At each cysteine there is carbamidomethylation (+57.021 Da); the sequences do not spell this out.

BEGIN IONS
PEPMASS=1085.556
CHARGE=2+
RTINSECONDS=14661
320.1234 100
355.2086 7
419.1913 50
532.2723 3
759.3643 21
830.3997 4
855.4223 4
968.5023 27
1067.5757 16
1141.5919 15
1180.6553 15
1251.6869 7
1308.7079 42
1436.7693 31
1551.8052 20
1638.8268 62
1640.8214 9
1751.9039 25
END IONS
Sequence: DGFVLSDGAGALVLEELEHAK, probability 99%
Modified residues: none; Elemental formula: C96H152N24O33; Bond coverage: 12 of 20; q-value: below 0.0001; Protein's organism: Pseudomonas putida; Neutral mass: 2169.097 Da; Order not shown by the fragments: D1-F3, G8-A9, E15-E18, H19-K21
Assigned peaks: 355.2086 y3; 855.4223 y7; 968.5023 y8; 1067.5757 y9; 1180.6553 y10; 1251.6869 y11; 1308.7079 y12; 1436.7693 y14; 1551.8052 y15; 1638.8268 y16; 1751.9039 y17; 320.1234 b3; 419.1913 b4; 532.2723 b5

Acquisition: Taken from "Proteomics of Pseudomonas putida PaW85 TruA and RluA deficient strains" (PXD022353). Taxon: Pseudomonas putida KT2440. Sample conditions: strain: PaW85 (KT2440 isogenic); material: whole cells; genotype: rluA deletion; medium: M9 glucose + casamino acids; time: mid-log phase. Protease used: trypsin. The mass spectrometer was LTQ Orbitrap XL.